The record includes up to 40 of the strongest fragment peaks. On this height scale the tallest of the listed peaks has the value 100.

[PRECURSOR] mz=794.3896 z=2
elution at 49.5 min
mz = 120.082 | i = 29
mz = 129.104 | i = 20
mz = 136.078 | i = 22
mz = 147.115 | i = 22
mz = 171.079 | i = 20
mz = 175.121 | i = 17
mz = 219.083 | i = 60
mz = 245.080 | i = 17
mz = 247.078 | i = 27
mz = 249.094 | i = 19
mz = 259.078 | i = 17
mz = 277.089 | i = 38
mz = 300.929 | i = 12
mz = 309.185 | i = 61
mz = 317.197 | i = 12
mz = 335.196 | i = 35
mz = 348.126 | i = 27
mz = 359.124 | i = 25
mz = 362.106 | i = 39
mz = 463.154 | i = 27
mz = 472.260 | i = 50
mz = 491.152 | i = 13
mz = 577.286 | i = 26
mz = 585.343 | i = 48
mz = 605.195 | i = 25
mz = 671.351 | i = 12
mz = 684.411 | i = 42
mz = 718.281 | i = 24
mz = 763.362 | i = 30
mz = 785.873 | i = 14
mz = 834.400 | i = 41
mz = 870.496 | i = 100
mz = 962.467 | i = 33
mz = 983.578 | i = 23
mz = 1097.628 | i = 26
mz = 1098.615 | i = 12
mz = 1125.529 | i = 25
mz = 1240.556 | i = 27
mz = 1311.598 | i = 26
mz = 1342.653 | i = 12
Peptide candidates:
* DMDENIWVIHSTK	0.99
PTMs: none | Molecular formula: C69H106N18O23S | Monoisotopic mass: 1586.7399 Da | Precursor mass error: +15.6 ppm | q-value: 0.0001 | Taxon: Carnobacterium maltaromaticum | Observed mass: 1586.765 Da
Fragment ions: 129.10 = y1-H2O; 147.12 = y1; 219.08 = a2; 245.08 = internal DE; 247.08 = b2; 335.20 = y3; 359.12 = internal DEN; 362.11 = b3; 463.15 = a4; 472.26 = y4; 491.15 = b4; 585.34 = y5; 605.20 = b5; 671.35 = y11^2+; 684.41 = y6; 718.28 = b6; 785.87 = parent-NH3^2+; 870.50 = y7; 983.58 = y8; 1097.63 = y9

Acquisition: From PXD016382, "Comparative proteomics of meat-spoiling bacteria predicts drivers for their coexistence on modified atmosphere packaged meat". Conditions of this sample: material: bacterial cells; medium: meat simulation medium; time: exponential growth phase. Digest: trypsin. Instrument: Q Exactive HF-X; fragmentation: HCD.